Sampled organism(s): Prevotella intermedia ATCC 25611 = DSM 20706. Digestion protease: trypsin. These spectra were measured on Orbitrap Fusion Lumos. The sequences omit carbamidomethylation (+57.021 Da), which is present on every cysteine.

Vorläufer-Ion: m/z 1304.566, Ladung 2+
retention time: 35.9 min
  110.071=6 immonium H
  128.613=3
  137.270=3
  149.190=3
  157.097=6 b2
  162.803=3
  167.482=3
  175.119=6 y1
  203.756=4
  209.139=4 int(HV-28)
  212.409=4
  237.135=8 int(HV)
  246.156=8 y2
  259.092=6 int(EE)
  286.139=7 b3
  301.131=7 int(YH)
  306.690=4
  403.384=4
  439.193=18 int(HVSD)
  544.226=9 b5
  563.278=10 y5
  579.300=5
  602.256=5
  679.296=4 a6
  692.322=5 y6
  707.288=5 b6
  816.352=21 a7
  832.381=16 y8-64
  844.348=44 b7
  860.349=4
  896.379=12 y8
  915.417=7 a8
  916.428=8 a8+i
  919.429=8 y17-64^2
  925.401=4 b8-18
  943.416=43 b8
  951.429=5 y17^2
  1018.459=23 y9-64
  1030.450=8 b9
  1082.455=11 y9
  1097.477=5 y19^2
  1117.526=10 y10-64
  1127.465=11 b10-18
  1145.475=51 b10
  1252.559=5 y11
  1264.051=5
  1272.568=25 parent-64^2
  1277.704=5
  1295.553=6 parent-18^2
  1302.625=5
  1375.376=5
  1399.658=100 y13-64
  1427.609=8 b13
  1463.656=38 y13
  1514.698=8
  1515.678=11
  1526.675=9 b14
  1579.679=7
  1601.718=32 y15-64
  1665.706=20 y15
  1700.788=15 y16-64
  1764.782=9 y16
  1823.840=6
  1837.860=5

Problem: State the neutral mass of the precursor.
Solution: 2607.117 Da, obtained as 2 × (m/z − 1.00728).

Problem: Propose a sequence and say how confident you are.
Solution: GVEEEYHVSDPNAVWGM[Oxidation]ESTEAR
Certainty: secure, 99%

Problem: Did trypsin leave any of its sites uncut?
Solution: No site was missed.

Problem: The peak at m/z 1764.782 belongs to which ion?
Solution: You are looking at y16 at m/z 1764.782, which corresponds to the last 16 residues (VSDPNAVWGMESTEAR), charge 1+.